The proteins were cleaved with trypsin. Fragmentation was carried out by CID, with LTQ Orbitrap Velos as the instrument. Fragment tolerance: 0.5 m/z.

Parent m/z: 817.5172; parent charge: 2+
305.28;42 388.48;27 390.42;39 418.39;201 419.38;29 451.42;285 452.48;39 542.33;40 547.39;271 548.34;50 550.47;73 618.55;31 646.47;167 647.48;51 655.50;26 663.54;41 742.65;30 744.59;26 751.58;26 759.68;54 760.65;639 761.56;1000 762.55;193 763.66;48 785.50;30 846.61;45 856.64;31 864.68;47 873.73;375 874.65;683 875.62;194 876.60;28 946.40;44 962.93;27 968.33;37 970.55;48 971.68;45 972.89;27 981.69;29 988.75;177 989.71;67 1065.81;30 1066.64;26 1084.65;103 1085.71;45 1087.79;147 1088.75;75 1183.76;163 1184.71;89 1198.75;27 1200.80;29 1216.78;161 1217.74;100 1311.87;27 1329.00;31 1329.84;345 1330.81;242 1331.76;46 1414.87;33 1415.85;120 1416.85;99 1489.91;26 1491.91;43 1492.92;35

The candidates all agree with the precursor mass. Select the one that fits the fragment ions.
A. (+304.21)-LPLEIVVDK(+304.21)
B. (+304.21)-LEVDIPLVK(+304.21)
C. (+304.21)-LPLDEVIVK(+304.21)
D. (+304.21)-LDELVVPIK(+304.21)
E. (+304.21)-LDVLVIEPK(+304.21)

B; (+304.21)-LEVDIPLVK(+304.21).

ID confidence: 99%
Peak identities: 390.42: a1 | 418.39: b1 | 419.38: b1 13C | 451.42: y1 | 452.48: y1 13C | 547.39: b2 | 548.34: b2 13C | 550.47: y2 | 618.55: a3 | 646.47: b3 | 647.48: b3 13C | 663.54: y3 | 742.65: y4-H2O | 760.65: y4 | 761.56: b4 | 762.55: b4 13C | 846.61: a5 | 873.73: y5 | 874.65: b5 | 875.62: b5 13C | 988.75: y6 | 989.71: y6 13C | 1084.65: b7 | 1085.71: b7 13C | 1087.79: y7 | 1088.75: y7 13C | 1183.76: b8 | 1184.71: b8 13C | 1198.75: y8-H2O | 1216.78: y8 | 1217.74: y8 13C